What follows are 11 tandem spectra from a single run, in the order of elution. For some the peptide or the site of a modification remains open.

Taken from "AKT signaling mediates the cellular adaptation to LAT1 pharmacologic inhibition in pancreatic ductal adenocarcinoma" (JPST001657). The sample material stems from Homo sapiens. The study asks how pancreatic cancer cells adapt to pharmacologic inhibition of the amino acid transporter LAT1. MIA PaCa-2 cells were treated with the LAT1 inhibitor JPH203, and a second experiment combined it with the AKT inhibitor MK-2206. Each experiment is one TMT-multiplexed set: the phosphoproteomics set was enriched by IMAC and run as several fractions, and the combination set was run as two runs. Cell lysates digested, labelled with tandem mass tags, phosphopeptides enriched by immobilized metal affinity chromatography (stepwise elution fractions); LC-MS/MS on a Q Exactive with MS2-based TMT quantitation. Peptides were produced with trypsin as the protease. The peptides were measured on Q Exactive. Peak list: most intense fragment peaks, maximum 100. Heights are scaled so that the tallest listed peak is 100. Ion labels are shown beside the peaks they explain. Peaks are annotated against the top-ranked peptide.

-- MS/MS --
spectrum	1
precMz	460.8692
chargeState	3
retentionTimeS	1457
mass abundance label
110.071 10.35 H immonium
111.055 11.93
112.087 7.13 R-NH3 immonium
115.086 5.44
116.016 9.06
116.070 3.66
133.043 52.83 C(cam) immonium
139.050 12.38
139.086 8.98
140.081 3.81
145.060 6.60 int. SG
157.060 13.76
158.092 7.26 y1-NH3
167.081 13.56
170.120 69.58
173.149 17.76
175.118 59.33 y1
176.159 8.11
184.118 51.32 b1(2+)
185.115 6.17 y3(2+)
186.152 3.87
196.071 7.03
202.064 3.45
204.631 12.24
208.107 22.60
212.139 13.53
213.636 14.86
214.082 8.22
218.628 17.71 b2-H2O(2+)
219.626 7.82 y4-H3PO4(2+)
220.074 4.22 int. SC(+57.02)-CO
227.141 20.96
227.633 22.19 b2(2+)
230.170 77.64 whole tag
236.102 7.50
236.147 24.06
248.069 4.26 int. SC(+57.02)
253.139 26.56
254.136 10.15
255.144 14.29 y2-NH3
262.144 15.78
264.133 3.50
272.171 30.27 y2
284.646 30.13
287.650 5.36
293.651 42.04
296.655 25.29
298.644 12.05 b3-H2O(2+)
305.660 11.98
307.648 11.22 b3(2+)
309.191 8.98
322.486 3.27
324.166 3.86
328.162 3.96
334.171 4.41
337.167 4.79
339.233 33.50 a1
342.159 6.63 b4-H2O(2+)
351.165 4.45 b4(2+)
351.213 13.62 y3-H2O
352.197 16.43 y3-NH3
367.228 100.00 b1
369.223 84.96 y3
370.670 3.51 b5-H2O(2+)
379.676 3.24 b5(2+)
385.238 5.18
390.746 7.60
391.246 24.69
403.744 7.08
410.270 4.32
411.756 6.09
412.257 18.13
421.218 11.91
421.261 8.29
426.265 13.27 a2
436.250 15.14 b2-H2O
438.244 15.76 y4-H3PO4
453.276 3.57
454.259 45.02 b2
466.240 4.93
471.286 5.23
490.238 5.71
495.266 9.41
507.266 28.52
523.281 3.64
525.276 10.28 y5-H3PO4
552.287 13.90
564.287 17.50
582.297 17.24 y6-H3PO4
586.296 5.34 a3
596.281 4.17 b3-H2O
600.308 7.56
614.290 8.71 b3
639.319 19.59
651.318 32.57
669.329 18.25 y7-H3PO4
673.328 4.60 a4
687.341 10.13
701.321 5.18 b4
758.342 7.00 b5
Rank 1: (+229.16)-HSC(+57.02)SGSS(+79.97)PPR (prob. 98%)
Precursor neutral mass: 1379.586 Da | Residues whose order the peaks leave open: S6-S7

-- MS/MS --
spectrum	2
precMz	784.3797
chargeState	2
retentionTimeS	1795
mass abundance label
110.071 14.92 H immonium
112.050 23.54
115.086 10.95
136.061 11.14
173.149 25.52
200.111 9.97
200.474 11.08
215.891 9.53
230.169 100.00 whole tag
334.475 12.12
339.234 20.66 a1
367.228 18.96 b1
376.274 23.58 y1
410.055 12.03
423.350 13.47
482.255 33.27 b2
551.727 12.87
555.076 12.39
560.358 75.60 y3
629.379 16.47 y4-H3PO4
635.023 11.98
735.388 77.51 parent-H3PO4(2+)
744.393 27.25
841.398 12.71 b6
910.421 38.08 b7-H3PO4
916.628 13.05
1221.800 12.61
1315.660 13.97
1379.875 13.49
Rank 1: (+229.16)-HDGTSNS(+79.97)PSK(+229.16) (prob. 95%)
Precursor neutral mass: 1566.745 Da | Residues whose order the peaks leave open: G3-N6, P8-S9

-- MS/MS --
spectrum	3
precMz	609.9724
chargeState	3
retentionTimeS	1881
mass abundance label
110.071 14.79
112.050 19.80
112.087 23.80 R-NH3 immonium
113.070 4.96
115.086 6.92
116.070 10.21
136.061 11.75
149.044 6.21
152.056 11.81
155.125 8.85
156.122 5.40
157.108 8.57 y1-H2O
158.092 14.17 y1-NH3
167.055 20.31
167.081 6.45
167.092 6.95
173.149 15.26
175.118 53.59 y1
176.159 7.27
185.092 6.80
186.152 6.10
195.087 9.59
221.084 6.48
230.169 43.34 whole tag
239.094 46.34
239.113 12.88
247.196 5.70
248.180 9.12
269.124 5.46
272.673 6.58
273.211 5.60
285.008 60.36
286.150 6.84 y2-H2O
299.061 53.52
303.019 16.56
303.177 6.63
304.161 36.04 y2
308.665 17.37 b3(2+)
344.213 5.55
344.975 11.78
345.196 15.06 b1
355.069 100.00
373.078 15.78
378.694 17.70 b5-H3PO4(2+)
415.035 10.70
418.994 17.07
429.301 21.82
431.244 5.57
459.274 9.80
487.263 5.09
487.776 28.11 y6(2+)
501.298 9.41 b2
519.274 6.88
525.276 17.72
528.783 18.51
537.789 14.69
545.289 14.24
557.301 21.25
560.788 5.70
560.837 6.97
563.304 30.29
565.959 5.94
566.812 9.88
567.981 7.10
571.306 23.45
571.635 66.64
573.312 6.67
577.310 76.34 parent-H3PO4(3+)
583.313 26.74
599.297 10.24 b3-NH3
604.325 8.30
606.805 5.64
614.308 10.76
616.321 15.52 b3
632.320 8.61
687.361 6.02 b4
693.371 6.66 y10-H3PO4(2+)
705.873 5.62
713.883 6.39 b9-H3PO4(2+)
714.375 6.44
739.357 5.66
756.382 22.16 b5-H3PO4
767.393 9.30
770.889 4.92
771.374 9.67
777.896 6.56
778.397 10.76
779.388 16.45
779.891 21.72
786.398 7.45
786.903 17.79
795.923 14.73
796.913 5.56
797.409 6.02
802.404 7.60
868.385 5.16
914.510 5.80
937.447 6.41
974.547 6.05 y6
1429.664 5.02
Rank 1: (+229.16)-DRDAS(+79.97)PSK(+229.16)EER (prob. 99%)
Precursor neutral mass: 1826.895 Da | Residues whose order the peaks leave open: P6-E9

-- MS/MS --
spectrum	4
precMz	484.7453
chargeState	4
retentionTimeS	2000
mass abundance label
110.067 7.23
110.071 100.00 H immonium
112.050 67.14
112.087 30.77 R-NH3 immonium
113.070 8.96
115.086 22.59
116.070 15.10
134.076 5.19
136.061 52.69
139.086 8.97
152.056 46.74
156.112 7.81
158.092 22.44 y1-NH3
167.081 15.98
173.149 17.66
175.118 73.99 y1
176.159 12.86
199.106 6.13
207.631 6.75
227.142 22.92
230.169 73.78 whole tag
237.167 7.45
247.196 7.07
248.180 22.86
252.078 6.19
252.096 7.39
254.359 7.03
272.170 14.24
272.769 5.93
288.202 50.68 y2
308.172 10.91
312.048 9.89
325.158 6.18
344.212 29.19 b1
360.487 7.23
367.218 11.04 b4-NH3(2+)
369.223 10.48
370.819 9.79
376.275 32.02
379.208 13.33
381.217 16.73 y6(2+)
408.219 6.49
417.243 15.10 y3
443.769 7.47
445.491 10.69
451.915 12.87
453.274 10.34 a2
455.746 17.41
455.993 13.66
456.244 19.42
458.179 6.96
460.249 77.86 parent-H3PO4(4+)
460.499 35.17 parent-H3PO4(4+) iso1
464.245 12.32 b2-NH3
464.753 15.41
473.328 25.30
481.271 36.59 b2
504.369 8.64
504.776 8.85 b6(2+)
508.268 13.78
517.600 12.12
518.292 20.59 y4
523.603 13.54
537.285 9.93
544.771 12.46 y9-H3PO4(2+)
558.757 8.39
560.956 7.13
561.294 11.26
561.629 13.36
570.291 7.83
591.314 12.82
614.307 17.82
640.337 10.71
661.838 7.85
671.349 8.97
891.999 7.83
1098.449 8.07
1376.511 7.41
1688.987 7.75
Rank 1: (+229.16)-NHLREES(+79.97)SRTEIR (prob. 80%); else (+229.16)-NHLREESS(+79.97)RTEIR (prob. 15%)
The fragments leave the site open.
Precursor neutral mass: 1934.952 Da

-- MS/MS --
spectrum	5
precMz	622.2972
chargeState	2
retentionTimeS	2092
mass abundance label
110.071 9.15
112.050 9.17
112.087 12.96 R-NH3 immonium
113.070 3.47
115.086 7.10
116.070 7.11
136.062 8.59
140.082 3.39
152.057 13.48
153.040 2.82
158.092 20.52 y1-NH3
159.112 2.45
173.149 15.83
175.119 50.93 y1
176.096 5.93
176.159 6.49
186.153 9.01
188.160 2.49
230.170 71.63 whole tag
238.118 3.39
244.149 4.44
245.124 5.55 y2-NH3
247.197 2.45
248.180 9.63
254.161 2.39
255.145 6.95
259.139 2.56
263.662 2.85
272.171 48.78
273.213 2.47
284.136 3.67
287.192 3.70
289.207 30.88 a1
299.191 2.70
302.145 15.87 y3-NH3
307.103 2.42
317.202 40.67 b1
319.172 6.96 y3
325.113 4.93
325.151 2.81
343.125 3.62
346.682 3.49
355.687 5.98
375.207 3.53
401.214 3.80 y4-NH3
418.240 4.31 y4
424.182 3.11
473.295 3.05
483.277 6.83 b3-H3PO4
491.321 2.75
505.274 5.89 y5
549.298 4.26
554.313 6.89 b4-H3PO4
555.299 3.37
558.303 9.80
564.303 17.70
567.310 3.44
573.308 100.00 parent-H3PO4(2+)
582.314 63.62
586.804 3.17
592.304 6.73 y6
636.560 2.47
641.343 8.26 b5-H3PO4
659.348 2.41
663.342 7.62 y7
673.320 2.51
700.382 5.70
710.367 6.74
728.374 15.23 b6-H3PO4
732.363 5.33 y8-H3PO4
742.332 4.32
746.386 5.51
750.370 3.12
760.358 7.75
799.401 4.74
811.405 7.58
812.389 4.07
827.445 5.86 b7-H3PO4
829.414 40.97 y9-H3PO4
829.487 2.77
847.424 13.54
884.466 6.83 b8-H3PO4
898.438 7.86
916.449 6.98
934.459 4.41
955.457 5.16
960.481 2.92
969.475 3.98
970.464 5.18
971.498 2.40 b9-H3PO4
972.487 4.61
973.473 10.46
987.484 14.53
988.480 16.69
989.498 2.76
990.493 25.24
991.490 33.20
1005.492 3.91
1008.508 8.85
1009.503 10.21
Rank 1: (+229.16)-SPS(+79.97)ASSVGSR (prob. 70%); else (+229.16)-S(+79.97)PSASSVGSR (prob. 25%)
The fragments leave the site open.
Precursor neutral mass: 1242.580 Da

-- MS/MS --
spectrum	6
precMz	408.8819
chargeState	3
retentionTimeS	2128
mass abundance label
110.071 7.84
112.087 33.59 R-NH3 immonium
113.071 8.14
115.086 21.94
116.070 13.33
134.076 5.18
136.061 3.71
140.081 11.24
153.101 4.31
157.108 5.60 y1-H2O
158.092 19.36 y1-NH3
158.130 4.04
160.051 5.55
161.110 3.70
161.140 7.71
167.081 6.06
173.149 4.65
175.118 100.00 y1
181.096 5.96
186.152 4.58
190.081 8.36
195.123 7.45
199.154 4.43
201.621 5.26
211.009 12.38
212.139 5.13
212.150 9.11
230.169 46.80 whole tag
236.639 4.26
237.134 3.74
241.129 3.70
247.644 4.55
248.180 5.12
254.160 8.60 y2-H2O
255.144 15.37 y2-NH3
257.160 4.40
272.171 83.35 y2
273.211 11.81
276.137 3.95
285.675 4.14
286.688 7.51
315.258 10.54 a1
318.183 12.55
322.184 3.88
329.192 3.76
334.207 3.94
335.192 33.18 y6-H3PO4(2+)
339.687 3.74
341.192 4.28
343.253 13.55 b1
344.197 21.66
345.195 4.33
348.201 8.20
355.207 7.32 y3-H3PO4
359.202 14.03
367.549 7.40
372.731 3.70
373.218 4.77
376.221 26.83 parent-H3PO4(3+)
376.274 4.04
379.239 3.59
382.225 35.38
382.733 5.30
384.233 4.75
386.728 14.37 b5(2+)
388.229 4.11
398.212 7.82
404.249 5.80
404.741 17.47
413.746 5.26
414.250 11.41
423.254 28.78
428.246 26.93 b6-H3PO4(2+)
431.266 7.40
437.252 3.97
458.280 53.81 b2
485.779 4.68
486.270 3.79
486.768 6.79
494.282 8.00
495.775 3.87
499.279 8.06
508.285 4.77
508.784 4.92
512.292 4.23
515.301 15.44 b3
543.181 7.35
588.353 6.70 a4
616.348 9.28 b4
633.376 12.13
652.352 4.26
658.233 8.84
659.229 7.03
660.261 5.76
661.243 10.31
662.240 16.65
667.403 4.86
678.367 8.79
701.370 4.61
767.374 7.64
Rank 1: (+229.16)-IDGTRT(+79.97)PR (prob. 95%)
Precursor neutral mass: 1223.624 Da | Residues whose order the peaks leave open: none

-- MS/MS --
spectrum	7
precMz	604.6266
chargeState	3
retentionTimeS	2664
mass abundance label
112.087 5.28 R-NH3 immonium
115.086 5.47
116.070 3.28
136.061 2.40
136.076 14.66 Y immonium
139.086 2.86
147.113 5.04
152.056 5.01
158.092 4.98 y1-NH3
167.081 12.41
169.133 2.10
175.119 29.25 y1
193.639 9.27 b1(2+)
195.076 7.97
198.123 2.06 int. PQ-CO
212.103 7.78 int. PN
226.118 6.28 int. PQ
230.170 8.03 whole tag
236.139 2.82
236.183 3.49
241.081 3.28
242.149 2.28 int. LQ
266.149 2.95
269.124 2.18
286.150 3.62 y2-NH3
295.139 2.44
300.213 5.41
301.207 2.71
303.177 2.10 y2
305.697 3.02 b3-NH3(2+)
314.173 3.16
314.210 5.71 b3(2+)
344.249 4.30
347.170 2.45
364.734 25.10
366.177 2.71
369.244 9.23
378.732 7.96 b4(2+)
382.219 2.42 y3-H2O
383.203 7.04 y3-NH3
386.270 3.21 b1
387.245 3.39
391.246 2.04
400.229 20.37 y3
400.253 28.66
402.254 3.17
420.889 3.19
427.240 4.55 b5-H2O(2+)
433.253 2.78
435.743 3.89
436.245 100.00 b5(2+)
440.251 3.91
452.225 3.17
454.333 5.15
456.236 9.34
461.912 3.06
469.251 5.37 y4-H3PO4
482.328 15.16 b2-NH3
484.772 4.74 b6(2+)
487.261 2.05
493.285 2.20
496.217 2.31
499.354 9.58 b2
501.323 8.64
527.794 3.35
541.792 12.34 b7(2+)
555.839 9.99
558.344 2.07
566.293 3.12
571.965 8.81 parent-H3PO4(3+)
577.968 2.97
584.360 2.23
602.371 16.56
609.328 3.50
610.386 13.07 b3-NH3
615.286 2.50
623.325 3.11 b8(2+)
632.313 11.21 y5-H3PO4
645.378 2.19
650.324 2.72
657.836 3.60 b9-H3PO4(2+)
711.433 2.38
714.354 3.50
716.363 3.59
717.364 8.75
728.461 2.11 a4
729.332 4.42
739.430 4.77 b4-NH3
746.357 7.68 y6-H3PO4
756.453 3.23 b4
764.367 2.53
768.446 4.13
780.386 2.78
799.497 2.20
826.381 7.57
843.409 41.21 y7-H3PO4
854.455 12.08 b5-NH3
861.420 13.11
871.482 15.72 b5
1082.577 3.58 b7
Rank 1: (+229.16)-RLQEDPNYS(+79.97)PQR (prob. 99%)
Precursor neutral mass: 1810.858 Da | Residues whose order the peaks leave open: none

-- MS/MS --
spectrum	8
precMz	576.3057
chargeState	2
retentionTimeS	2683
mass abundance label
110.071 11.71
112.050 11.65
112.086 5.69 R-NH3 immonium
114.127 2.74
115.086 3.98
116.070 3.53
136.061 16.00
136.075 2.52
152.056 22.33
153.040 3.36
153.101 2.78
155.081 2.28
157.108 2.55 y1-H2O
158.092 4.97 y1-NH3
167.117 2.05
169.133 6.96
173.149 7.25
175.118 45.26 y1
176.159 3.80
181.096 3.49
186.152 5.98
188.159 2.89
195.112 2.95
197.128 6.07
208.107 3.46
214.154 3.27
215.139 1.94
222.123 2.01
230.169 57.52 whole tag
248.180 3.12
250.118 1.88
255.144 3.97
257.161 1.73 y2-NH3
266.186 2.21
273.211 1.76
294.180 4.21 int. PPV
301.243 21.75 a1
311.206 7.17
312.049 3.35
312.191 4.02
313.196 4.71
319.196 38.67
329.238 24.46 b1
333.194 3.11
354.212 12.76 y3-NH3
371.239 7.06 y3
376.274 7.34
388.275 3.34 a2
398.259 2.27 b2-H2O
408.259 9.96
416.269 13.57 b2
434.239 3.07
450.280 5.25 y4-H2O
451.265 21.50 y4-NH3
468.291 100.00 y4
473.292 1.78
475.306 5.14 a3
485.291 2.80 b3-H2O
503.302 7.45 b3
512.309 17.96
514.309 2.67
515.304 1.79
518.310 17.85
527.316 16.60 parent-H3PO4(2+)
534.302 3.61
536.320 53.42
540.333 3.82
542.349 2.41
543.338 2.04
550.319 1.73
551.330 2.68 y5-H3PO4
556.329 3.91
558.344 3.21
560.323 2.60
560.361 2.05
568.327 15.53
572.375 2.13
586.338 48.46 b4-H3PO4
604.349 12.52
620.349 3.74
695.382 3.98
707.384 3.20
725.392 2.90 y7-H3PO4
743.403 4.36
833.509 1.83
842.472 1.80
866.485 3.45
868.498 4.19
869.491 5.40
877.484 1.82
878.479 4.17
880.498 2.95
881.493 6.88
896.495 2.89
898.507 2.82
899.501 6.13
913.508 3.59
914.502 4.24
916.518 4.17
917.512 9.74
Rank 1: (+229.16)-VSST(+79.97)PPVR (prob. 98%)
Precursor neutral mass: 1150.597 Da | Residues whose order the peaks leave open: P6-V7

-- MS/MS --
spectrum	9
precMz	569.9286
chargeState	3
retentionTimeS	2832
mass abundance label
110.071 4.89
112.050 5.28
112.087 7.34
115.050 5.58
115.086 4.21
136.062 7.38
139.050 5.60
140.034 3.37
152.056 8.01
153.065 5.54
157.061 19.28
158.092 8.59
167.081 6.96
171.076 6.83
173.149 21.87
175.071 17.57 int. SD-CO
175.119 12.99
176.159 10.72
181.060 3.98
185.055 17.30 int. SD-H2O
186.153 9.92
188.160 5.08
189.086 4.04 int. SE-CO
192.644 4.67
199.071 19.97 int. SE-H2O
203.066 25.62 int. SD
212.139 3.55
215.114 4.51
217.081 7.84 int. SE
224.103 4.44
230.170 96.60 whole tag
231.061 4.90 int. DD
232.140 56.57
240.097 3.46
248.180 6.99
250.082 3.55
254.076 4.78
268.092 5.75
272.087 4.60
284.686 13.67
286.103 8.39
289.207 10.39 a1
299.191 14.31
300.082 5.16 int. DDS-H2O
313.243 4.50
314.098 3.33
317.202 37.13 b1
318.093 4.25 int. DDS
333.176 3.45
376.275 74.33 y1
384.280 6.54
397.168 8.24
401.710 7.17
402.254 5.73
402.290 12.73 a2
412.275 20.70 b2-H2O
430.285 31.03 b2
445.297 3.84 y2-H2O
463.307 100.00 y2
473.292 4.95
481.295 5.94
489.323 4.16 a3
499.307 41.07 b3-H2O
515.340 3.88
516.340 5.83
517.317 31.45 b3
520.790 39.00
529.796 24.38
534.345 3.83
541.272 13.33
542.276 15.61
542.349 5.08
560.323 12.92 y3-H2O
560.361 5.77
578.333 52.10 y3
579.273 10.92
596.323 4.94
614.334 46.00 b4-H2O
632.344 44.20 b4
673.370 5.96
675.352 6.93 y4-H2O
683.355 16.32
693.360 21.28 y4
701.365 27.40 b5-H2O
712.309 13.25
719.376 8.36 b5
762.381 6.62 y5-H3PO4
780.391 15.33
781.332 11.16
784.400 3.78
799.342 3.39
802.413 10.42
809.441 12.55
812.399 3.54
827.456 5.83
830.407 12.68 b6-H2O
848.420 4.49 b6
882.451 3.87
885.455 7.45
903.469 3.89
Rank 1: (+229.16)-SLSDSES(+79.97)DDSK(+229.16) (prob. 40%); else (+229.16)-SLS(+79.97)DSESDDSK(+229.16) (prob. 30%); else (+229.16)-SLSDS(+79.97)ESDDSK(+229.16) (prob. 25%)
The fragments leave the site open.
Precursor neutral mass: 1706.764 Da

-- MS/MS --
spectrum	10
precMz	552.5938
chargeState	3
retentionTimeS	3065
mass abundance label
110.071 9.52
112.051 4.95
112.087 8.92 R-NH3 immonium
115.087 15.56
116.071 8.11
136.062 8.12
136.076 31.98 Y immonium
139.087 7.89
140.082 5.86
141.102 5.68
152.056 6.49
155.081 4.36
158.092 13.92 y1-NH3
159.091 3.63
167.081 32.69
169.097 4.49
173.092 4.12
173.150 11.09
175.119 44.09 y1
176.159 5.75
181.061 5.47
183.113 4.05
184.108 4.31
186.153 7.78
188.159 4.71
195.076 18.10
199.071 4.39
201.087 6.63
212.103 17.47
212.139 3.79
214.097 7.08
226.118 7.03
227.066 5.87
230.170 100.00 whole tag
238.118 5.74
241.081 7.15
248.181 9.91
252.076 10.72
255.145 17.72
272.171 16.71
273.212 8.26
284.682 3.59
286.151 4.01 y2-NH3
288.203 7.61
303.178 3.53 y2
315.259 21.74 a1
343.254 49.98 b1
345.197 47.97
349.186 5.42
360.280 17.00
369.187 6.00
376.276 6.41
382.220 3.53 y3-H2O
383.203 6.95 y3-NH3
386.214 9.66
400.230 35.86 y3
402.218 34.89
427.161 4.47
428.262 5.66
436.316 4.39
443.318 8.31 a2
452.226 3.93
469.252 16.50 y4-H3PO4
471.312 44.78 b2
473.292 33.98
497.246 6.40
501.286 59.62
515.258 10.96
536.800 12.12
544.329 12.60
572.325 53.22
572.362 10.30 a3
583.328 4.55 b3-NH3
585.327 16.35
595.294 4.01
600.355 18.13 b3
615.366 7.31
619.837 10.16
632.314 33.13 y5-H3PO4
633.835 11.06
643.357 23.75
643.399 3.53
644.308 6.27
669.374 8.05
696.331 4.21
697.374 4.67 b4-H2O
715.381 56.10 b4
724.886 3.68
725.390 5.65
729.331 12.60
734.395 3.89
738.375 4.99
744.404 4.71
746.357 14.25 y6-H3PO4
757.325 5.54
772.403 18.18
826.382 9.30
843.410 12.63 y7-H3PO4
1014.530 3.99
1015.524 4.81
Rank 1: (+229.16)-LQEDPNYS(+79.97)PQR (prob. 99%)
Precursor neutral mass: 1654.760 Da | Residues whose order the peaks leave open: P5-S8

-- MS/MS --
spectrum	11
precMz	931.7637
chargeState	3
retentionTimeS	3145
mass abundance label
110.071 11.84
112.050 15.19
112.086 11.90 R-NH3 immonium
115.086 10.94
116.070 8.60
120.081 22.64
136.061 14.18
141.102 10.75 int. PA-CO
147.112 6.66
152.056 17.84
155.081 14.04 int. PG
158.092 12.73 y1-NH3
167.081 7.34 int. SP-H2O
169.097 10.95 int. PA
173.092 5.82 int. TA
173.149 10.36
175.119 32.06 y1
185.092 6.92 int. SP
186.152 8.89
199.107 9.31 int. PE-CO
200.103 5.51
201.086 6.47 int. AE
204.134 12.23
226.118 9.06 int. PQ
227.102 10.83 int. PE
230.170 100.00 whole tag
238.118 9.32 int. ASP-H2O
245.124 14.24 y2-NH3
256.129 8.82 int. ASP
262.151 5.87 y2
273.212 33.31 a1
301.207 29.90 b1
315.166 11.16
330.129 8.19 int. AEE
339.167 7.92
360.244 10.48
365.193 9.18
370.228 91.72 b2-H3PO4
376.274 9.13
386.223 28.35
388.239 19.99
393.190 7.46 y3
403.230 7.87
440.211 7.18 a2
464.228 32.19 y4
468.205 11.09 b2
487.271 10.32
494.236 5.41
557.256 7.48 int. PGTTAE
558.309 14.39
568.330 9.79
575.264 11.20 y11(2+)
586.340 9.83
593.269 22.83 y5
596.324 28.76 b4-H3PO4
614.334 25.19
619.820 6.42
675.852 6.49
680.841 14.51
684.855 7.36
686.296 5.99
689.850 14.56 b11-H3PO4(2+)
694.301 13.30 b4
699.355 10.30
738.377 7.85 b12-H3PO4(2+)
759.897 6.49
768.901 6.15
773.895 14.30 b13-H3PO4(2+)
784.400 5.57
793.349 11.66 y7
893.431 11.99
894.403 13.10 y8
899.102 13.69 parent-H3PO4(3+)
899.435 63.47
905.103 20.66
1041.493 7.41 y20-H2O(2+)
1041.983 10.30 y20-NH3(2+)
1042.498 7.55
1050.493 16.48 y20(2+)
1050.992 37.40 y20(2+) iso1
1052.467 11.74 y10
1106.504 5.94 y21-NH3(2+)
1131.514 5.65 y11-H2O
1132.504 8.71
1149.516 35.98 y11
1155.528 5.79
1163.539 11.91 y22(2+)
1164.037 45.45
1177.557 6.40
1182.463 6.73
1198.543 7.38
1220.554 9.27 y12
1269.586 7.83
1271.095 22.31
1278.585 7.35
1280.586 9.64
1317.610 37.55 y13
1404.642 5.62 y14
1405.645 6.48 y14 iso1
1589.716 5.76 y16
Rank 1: (+229.16)-AS(+79.97)PEPQRENASPAPGTTAEEAMSR (prob. 99%)
Precursor neutral mass: 2792.269 Da | Residues whose order the peaks leave open: P3-E4, P5-E8, N9-A10, G15-T16, A18-E19